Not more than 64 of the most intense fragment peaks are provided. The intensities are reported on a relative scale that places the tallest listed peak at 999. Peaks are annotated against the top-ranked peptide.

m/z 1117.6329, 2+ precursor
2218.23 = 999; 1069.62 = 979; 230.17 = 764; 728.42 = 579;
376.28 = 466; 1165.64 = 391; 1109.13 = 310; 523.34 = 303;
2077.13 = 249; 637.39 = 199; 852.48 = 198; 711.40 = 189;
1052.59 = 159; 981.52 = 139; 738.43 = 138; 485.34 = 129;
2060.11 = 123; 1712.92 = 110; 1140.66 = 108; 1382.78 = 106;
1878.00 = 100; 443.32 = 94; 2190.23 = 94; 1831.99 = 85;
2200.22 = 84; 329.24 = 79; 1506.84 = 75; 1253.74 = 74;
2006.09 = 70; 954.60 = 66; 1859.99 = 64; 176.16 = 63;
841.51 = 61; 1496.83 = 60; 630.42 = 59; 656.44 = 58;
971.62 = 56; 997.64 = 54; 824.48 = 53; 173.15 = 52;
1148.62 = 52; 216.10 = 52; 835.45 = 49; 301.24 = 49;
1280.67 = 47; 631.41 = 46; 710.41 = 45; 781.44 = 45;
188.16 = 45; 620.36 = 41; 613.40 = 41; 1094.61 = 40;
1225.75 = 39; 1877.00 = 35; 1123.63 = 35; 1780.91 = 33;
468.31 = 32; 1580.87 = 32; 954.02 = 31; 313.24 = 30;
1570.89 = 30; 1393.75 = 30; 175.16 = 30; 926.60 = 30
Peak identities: 376.28 y1+ +K(+229.16), 523.34 y2+ +F, 637.39 y3+ +N, 738.43 y4+ +T, 852.48 y5+ +N, 981.52 y6+ +E, 1094.61 y7+ +I, 1165.64 y8+ +A, 1280.67 y9+ +D, 1393.75 y10+ +L, 1506.84 y11+ +I, 329.24 b1+ +(+229.16)-V, 485.34 b2+ +R, 613.40 b3+ +Q, 728.42 b4+ +D, 841.51 b5+ +I, 954.60 b6+ +L, 1069.62 b7+ +D, 1140.66 b8+ +A, 1253.74 b9+ +I, 1382.78 b10+ +E, 1496.83 b11+ +N, 620.36 y3-NH3+, 835.45 y5-NH3+, 1148.62 y8-NH3+, 468.31 b2-NH3+, 710.41 b4-H2O+, 711.40 b4-NH3+, 824.48 b5-NH3+, 1052.59 b7-NH3+, 1123.63 b8-NH3+, 301.24 a1+, 926.60 a6+, 1225.75 a9+, 1109.13 prec-NH3++, 216.10 internal NT, 230.17 intact tag
Interpretation: (+229.16)-VRQDILDAIENTNFK(+229.16) [0.99]
Formula: C93[13C]8H166N24[15N]2O30; Calculated monoisotopic mass: 2233.2472 Da; Precursor error: +1.8 ppm; Cleavages seen: 14 of 14; Stretches of unproven order: none

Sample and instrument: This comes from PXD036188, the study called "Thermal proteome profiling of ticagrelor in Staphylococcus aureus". Taxon: Staphylococcus aureus. Two-dimensional thermal proteome profiling (temperature and ticagrelor concentration) was used to find proteins whose stability or abundance changes when Staphylococcus aureus lysate or live cells are exposed to the antiplatelet drug ticagrelor. This was part of a study of drug combinations in Gram-positive bacteria, where ticagrelor synergised with cationic antibiotics. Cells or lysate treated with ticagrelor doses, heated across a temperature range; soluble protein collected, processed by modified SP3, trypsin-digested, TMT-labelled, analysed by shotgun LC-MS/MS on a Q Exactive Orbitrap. Recorded for this sample: tmt mix: ticagrelor doses and temperatures (2D thermal proteome profiling). Peptides were generated by digestion with trypsin. Instrument used: Q Exactive.